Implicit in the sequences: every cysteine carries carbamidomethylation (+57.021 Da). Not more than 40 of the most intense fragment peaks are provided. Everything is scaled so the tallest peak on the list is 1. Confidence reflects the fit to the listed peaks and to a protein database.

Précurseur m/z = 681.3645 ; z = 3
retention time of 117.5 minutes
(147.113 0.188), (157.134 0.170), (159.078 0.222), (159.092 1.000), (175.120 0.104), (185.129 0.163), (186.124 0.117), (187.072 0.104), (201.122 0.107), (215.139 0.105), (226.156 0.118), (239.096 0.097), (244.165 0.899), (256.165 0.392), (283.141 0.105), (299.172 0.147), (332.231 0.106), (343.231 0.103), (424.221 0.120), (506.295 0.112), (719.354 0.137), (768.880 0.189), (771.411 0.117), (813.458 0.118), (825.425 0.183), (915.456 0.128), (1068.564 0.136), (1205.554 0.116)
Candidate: LAALNSAFWSGGTFIYVPK (90%)
Elemental formula: C99H144N22O25; Monoisotopic mass: 2041.0673 Da; Error: +2.1 ppm; Explained intensity: 69%; Bond coverage: 7 of 18; Species: Streptococcus mutans
What each peak is:
147.113  y1
157.134  a2
159.078  int(SA)
159.092  imm W
185.129  b2
226.156  y2-H2O
244.165  y2
256.165  b3
299.172  int(ALN)
343.231  y3
424.221  int(FIY)
506.295  y4
771.411  b8-NH3
1068.564  y10

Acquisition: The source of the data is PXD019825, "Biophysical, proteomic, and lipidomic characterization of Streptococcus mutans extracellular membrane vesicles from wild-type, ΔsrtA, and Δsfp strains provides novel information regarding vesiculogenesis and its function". Material from Streptococcus mutans serotype C was analysed. Proteins were digested with trypsin. The instrument in this experiment was Q Exactive HF.